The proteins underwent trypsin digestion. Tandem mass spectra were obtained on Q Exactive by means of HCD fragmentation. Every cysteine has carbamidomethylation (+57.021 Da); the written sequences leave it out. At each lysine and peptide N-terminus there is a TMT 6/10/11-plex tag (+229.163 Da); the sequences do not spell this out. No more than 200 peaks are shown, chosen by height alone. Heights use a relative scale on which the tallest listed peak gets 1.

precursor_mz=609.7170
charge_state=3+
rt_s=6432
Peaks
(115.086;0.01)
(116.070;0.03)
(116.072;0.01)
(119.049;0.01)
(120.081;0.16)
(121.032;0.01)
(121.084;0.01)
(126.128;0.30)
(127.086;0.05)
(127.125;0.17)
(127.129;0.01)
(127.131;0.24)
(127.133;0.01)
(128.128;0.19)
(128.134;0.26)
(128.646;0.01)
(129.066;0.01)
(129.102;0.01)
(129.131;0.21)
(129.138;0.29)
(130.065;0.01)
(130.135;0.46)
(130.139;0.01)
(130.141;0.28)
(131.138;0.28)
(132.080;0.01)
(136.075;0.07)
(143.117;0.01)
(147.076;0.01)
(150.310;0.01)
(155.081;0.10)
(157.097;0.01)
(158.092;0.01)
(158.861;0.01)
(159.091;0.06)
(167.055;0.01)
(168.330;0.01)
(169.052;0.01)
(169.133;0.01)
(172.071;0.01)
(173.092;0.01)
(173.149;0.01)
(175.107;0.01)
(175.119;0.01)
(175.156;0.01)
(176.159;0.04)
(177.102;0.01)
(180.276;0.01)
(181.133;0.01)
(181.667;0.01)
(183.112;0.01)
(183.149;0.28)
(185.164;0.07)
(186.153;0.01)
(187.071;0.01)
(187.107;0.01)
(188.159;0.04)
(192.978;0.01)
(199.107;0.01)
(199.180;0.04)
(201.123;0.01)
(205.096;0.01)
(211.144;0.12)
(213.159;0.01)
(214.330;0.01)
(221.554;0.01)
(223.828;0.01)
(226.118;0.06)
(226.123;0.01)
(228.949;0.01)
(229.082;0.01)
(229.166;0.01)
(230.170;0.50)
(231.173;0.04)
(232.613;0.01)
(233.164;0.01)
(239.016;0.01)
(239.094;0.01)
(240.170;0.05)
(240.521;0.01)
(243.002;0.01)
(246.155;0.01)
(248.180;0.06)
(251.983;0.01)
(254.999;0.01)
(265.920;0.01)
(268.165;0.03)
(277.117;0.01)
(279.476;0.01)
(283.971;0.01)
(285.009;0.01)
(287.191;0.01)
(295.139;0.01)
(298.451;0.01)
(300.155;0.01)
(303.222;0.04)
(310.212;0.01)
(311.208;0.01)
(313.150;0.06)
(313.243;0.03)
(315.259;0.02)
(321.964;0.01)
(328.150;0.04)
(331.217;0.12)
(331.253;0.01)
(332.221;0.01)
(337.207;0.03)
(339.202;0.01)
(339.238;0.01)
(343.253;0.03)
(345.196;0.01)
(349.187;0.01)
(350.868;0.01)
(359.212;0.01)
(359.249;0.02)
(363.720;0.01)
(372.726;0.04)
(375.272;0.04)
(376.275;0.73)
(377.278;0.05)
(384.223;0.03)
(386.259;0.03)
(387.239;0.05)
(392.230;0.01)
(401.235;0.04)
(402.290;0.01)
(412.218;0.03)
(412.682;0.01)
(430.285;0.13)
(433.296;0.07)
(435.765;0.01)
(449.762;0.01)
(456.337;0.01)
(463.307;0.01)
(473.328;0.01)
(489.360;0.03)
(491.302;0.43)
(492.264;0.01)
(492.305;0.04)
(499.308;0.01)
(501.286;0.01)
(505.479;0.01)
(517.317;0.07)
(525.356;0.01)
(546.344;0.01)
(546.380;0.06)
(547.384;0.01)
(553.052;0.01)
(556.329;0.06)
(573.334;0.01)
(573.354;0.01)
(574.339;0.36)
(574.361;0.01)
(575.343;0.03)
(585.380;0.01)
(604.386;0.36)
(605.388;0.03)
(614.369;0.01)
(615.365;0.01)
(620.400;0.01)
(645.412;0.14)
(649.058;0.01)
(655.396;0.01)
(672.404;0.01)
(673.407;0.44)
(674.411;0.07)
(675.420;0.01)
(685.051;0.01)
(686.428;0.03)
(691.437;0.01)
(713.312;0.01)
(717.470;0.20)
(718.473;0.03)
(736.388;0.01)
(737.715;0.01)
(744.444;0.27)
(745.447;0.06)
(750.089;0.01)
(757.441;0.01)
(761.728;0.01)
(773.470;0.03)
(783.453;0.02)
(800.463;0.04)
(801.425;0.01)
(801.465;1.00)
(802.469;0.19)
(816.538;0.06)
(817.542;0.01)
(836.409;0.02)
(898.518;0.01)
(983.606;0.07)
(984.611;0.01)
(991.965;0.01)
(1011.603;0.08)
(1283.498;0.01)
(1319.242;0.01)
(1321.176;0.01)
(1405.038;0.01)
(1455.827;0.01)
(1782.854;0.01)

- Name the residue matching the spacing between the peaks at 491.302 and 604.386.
  The gap equals 113.084 and corresponds to leucine or isoleucine (L/I), which has a residue mass of 113.084.

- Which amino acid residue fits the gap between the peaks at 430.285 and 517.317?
  The gap is 87.032, which matches serine (S), residue mass 87.032.

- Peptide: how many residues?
  Length: 14 residues.

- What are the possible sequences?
  1. TVSGVAGPLVILDK: 99%

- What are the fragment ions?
  801.465 b7+
376.275 y1+
230.170 tag ion
130.135 tag reporter
673.407 b5+
491.302 y2+
574.339 b4+
604.386 y3+
126.128 tag reporter
129.138 tag reporter
183.149 internal PL-CO
130.141 tag reporter
131.138 tag reporter
744.444 b6+
128.134 tag reporter
127.131 tag reporter
129.131 tag reporter
717.470 y4+
802.469 b7+ isotope
128.128 tag reporter
127.125 tag reporter
645.412 a5+
430.285 b2+
331.217 b1+
211.144 internal PL
155.081 internal GP
1011.603 b9+
983.606 a9+
674.411 b5+ isotope
185.164 internal LV-CO
517.317 b3+
745.447 b6+ isotope
816.538 y5+
226.118 internal AGP
556.329 b4-H2O+
127.086 internal GP-CO
377.278 y1+ isotope
231.173 tag ion isotope
492.305 y2+ isotope
303.222 a1+
605.388 y3+ isotope
773.470 a7+
718.473 y4+ isotope
575.343 b4+ isotope
268.165 internal GPL
359.249 y1-NH3+
783.453 b7-H2O+
246.155 y2++
402.290 a2+
310.212 internal PLV
655.396 b5-H2O+
130.139 tag reporter
898.518 b8+
129.102 internal GV-CO
984.611 a9+ isotope
499.308 b3-H2O+
546.344 a4+
127.129 tag reporter
817.542 y5+ isotope
675.420 b5+ 2nd isotope
213.159 internal LV
127.133 tag reporter
339.202 internal AGPL
157.097 internal GV
129.066 internal AG
332.221 b1+ isotope
187.107 internal VS